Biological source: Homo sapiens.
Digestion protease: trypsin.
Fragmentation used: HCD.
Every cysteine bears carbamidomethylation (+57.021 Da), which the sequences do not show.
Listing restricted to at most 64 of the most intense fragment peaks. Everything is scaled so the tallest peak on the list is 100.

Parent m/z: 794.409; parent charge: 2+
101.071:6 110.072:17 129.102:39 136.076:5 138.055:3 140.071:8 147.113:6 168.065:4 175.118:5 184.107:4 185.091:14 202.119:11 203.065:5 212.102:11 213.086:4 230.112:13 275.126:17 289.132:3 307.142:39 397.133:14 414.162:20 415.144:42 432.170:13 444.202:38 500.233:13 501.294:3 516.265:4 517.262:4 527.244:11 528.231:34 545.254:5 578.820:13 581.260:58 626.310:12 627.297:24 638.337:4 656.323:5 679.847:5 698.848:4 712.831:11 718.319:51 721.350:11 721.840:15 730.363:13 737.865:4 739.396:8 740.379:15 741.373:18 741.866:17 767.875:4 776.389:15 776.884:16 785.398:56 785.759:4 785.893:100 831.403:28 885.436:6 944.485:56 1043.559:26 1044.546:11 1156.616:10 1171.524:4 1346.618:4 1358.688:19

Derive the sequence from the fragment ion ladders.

The precursor at m/z 794.409 with charge 2+ has a neutral mass of 1586.803 Da.

The y ions, taken from the C-terminus, build up from water plus a proton (19.018):
y1 147.113: +128.095 = K
y2 307.142: +160.029 = C(+57.02)
y3 444.202: +137.060 = H
y4 581.260: +137.058 = H
y5 718.319: +137.059 = H
y6 831.403: +113.084 = L/I
y7 944.485: +113.082 = L/I
y8 1043.559: +99.074 = V
y ion 1358.688: +315.129 = a gap, perhaps E + W
Delta mass, final y ion to intact peptide (MH+): 229.12 = a gap, perhaps K + T, or Q + T

b-ion ladder, read starting at the N-terminus, from a single proton (1.007):
b2 230.112: +229.105 = a gap, perhaps Q + T
b4 432.170: +202.058 = a gap, perhaps A + M, or D + S
b5 545.254: +113.084 = L/I

From these steps alone: <229.105><202.058>LVLLHHHCK. Each L may be isoleucine.

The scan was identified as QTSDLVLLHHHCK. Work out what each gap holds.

QT accounts for the 229.105 gap (calc. 229.106).
SD accounts for the 202.058 gap (calc. 202.059).
Its calculated mass is 1586.799 Da, and the precursor gives 1586.803.

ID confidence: firm, 99%
Peaks accounted for: 785.893 is precursor-NH3++ | 581.260 is y4+ | 785.398 is precursor-H2O++ | 944.485 is y7+ | 718.319 is y5+ | 415.144 is b4-NH3+ | 307.142 is y2+ | 129.102 is y1-H2O+ | 444.202 is y3+ | 528.231 is b5-NH3+ | 831.403 is y6+ | 1043.559 is y8+ | 627.297 is b6-NH3+ | 414.162 is b4-H2O+ | 1358.688 is y11+ | 110.072 is imm(H) | 275.126 is int. HH | 740.379 is b7-NH3+ | 578.820 is y9++ | 432.170 is b4+ | 230.112 is b2+ | 626.310 is b6-H2O+ | 527.244 is b5-H2O+ | 721.350 is b12++ | 212.102 is b2-H2O+ | 202.119 is a2+ | 712.831 is b12-NH3++ | 739.396 is b7-H2O+ | 101.071 is a1+ | 147.113 is y1+ | 545.254 is b5+ | 203.065 is int. SD | 679.847 is y11++ | 213.086 is b2-NH3+ | 517.262 is a5+ | 289.132 is y2-H2O+ | 501.294 is int. LLHH